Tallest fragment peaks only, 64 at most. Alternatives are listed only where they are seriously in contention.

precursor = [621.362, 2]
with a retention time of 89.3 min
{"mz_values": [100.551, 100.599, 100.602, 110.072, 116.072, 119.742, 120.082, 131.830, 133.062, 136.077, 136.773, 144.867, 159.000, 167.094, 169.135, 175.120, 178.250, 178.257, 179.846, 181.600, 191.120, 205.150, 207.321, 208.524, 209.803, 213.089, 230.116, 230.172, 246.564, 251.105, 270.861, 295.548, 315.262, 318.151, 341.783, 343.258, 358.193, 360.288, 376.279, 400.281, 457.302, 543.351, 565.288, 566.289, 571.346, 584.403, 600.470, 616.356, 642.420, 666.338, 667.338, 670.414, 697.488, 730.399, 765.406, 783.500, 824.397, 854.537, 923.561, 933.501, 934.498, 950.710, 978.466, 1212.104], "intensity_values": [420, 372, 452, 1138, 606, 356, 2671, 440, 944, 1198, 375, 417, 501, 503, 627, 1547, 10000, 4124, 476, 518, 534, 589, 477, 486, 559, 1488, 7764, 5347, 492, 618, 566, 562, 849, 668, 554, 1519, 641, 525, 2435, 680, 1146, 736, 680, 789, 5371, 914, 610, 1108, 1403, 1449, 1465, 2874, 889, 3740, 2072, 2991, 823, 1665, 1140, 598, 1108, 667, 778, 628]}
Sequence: (+229.16)-INNVLASAPN (0.99)
Modified residues: a TMT 6/10/11-plex tag on the N-terminus
Elemental formula: C51[13C]4H93N14[15N]O17
Calculated monoisotopic mass: 1240.6978 Da
Intensity explained: 39%
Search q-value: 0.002
Measured neutral mass: 1240.709 Da
Annotation:
133.062 y1
213.089 y2-NH3
230.116 y2
230.172 tag ion
315.262 a1
343.258 b1
457.302 b2
543.351 a3
571.346 b3
642.420 a4
670.414 b4
783.500 b5
854.537 b6
923.561 b7-H2O

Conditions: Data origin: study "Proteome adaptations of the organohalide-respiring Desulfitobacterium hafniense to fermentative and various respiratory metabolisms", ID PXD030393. The sample was prepared from Desulfitobacterium hafniense DCB-2. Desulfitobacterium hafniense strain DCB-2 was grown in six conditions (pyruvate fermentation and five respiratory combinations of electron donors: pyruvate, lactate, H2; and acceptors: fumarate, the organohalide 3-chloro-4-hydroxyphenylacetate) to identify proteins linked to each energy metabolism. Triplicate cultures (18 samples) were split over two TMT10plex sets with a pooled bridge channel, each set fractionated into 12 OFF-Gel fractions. Proteins were subjected to digestion with trypsin. Note that the data were acquired on Orbitrap Fusion Lumos with HCD fragmentation.